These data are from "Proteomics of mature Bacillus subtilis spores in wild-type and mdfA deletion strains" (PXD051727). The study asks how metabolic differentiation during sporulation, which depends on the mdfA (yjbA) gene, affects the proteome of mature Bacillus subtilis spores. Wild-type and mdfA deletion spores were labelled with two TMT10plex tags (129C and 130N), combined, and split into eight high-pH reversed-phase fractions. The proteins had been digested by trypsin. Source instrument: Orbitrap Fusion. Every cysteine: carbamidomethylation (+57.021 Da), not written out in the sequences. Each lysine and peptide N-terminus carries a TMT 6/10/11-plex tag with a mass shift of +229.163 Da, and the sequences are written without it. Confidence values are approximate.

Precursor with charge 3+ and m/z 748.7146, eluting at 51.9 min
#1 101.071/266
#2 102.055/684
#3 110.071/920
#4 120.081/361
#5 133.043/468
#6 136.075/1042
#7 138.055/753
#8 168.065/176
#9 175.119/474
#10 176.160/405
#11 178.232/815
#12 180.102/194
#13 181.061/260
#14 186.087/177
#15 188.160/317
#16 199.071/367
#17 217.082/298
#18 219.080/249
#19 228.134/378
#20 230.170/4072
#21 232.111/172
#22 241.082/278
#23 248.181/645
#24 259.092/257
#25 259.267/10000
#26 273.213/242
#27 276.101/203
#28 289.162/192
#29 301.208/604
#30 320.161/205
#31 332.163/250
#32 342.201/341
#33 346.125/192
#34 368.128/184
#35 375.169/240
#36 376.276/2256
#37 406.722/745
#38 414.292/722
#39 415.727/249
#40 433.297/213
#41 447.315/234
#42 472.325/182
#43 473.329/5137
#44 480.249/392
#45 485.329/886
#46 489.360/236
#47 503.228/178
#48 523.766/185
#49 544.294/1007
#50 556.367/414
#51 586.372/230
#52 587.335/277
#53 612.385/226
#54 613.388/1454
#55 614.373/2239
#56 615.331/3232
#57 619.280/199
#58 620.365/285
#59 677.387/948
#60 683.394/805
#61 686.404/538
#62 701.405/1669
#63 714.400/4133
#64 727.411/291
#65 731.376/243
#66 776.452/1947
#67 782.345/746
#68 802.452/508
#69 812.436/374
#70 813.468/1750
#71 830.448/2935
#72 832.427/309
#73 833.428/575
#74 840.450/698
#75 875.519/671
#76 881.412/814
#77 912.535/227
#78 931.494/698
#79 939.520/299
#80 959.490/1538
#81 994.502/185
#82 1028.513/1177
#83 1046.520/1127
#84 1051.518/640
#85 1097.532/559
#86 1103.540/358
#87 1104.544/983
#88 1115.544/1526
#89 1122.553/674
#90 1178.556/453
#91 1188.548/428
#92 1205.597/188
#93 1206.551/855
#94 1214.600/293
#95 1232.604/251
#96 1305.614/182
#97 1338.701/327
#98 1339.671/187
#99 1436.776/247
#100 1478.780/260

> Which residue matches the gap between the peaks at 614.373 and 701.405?
Spacing 87.032 -> serine (S), residue mass 87.032.

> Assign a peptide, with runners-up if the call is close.
AIAESEESCVVYGM[Oxidation]PK (99%)

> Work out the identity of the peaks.
102.06 = immonium E, 133.04 = immonium C(cam), 136.08 = immonium Y, 230.17 = intact tag, 273.21 = a1, 301.21 = b1, 320.16 = internal VYG, 346.13 = internal ESE, 368.13 = internal YGM[Oxidation], 376.28 = y1, 414.29 = b2, 473.33 = y2, 485.33 = b3, 556.37 = y3-64, 613.39 = y4-64, 614.37 = b4, 620.37 = y3, 677.39 = y4, 683.39 = b5-18, 701.41 = b5, 776.45 = y5-64, 802.45 = a6, 812.44 = b6-18, 830.45 = b6, 840.45 = y5, 875.52 = y6-64, 931.49 = a7, 939.52 = y6, 959.49 = b7, 1028.51 = b8-18, 1046.52 = b8, 1178.56 = a9, 1188.55 = b9-18, 1206.55 = b9, 1305.61 = b10

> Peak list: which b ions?
b1, b2, b3, b4, b5, b6, b7, b8, b9 and b10.